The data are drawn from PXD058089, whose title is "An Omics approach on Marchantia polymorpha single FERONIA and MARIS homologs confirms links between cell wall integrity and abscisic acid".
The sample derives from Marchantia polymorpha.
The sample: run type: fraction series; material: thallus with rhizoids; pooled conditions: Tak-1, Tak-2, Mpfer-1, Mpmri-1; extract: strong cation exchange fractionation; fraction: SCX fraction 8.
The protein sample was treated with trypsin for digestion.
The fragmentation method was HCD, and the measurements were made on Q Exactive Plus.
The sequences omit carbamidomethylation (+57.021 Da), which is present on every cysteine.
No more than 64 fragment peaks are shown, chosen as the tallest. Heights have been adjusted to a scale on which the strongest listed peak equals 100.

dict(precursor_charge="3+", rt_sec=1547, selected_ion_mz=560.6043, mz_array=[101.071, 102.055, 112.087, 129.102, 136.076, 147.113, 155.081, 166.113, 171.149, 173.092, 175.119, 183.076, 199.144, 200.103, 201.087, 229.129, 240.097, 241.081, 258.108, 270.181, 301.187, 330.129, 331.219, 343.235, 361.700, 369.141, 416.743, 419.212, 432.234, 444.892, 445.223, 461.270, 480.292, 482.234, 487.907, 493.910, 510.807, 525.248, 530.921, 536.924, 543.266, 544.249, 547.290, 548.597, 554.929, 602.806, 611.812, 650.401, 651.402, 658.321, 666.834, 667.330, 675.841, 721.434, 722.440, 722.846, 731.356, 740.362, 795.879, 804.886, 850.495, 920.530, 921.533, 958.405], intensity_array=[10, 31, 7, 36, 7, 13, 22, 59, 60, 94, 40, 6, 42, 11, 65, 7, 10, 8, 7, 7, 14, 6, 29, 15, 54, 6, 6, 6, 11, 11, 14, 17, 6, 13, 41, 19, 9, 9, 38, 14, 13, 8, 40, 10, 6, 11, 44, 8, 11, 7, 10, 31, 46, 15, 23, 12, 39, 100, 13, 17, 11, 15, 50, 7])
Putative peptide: AEEQEKQDYLDRR
Assignment confidence: firm, 99%
PTMs: none; Formula: C69H110N22O27; Precursor error: -0.0 ppm; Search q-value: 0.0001; From protein: FAD-binding PCMH-type domain-containing protein (Mp_1g28790, A0AAF6AVC5); Residues: 300-312; Species: Marchantia polymorpha; Neutral mass: 1678.791 Da
What each peak is:
ion	m/z
y1	175.12
y2	331.22
y2²⁺	166.11
y5²⁺	361.70
y6²⁺	419.21
y8²⁺	547.29
y9²⁺	611.81
y10²⁺	675.84
y11²⁺	740.36
y11³⁺	493.91
y12²⁺	804.89
y12³⁺	536.92
b2	201.09
b3	330.13
b8	958.41
y9-H2O²⁺	602.81
y10-H2O²⁺	666.83
y10-NH3²⁺	667.33
y11-H2O²⁺	731.36
y12-H2O²⁺	795.88
b2-H2O	183.08
a2	173.09
precursor-NH3³⁺	554.93
int. EQ-H2O	240.10
int. EQ	258.11
Q immonium	101.07
E immonium	102.06
R-NH3 immonium	112.09
Y immonium	136.08
Probably mixed in: VVAQAAVHPVK, 2+, precursor 559.84. Ions: y1 147.11, b2 199.14, b3 270.18, y3 343.24, y4 480.29, y6 650.40, y7 721.43, y9 920.53